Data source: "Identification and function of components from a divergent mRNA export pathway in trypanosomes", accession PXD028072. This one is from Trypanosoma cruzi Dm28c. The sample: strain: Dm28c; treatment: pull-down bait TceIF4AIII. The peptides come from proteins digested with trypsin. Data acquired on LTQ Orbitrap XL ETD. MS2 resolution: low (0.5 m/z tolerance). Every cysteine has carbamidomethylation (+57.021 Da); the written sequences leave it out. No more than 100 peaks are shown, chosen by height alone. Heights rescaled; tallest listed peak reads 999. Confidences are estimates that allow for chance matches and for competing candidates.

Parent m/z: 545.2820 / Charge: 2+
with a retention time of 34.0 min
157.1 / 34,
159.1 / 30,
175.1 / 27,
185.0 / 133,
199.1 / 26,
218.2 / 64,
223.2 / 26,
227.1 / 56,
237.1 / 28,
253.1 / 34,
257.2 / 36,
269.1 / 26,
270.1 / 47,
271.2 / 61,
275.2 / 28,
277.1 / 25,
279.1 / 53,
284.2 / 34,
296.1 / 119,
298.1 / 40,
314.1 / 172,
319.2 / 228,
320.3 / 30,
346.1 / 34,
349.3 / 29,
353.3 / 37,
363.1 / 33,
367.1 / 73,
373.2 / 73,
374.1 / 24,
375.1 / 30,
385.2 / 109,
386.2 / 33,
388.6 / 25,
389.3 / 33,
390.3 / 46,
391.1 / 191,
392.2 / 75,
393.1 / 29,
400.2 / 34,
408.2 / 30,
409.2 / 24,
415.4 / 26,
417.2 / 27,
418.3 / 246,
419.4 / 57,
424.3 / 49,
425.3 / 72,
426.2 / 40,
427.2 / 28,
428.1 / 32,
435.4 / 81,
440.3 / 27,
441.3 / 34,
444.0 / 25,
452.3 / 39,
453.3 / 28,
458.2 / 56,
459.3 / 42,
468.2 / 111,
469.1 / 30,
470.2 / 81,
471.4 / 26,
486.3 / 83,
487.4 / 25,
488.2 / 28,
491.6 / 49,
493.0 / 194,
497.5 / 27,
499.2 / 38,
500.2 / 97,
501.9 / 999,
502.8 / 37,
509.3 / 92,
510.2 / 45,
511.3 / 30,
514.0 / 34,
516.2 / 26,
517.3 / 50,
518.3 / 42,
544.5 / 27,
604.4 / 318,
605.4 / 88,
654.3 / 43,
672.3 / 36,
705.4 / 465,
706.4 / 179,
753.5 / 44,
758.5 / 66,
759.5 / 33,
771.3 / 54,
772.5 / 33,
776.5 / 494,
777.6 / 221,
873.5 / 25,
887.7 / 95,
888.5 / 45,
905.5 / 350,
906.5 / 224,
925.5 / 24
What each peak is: y2 = 218.2; y3 = 319.2; y4 = 418.3; y5 = 604.4; y6 = 705.4; y7 = 776.5; y8 = 905.5; y9++ = 501.9; b2 = 185.0; b3 = 314.1; b4 = 385.2; b5 = 486.3; b6 = 672.3; b7 = 771.3; y4-H2O = 400.2; y7-H2O = 758.5; y9-H2O++ = 493.0; b3-H2O = 296.1; b4-H2O = 367.1; b5-H2O = 468.2; b6-H2O = 654.3; b9-H2O = 925.5; a2 = 157.1; immonium W = 159.1; b4 isotope = 386.2; y4 isotope = 419.4; b5-H2O isotope = 469.1; b5 isotope = 487.4; y5 isotope = 605.4; y6 isotope = 706.4; b7 isotope = 772.5; y7 isotope = 777.6; y8 isotope = 906.5
Matches:
#1 SPEATWVTAK	near certain
Modified residues: none; Elemental formula: C49H76N12O16; Theoretical neutral mass: 1088.5502 Da; Intensity explained: 65%; Cleavages seen: 8 of 9; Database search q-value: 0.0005; Species: Trypanosoma cruzi; Neutral mass: 1088.549 Da